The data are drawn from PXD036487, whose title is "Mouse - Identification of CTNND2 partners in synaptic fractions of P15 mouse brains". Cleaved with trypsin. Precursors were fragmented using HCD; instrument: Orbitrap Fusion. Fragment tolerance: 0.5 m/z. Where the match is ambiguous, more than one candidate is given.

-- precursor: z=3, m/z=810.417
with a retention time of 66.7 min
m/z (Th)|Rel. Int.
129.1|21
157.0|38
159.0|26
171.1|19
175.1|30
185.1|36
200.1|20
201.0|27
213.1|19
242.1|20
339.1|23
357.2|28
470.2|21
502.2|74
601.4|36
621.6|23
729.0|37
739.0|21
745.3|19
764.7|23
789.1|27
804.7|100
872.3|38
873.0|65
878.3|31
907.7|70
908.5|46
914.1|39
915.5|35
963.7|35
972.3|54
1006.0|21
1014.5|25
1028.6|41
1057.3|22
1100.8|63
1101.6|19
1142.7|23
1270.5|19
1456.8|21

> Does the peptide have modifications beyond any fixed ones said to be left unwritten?
None to report.

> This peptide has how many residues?
The peptide is 22 residues long.

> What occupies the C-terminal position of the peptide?
Residue: arginine (R).

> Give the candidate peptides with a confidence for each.
QTSGLQASTVWQNLDAKVPTER
P(correct): 0.99

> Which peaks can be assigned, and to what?
y1	175.1
y4	502.2
y5	601.4
y8	915.5
y10	1142.7
y11	1270.5
y12	1456.8
y12++	729.0
y15++	872.3
y16++	907.7
y17++	972.3
y19++	1057.3
y20++	1100.8
y1-H2O	157.0
b2-NH3	213.1
b4-NH3	357.2
b5-NH3	470.2
a8	745.3
y9 or y18++	1028.6
precursor-H2O+++	804.7
imm W	159.0

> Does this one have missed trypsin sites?
Total missed: 1 (after K17).

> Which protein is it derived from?
Roundabout homolog 2 (Robo2, Q7TPD3), residues 678 to 699.

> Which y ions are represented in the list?
y1, y4, y5, y8, y10, y11, y12, y15, y16, y17, y19 and y20.

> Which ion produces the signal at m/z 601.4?
For m/z 601.4, the assignment is y5: the last 5 residues (VPTER), charge 1+.